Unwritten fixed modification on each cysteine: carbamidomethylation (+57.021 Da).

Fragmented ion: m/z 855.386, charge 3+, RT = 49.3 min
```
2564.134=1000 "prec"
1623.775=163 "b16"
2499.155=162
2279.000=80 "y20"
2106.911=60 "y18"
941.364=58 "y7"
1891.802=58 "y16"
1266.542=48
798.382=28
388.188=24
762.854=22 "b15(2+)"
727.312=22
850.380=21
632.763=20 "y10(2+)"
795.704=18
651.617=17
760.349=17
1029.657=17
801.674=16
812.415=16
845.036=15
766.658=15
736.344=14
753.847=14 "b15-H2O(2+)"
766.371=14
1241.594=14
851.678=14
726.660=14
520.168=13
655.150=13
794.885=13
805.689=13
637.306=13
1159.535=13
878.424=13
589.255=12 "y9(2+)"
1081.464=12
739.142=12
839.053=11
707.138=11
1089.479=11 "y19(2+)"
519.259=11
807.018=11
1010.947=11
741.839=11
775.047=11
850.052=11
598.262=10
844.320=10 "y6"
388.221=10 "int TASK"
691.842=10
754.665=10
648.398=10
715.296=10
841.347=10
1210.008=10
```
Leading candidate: DGITASKPEGTGWSHVPMCM(+15.99)QMK (30%) or DGITASKPEGTGWSHVPM(+15.99)CMQMK (30%) or DGITASKPEGTGWSHVPMCMQM(+15.99)K (25%)
Positional isomers that this scan does not fully resolve.
Protein match: Fish-egg lectin isoform X1 (fel, A0ABM3F1X3); Location: 210-232

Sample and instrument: The digest was prepared with trypsin. Tandem mass spectra were obtained on timsTOF Pro.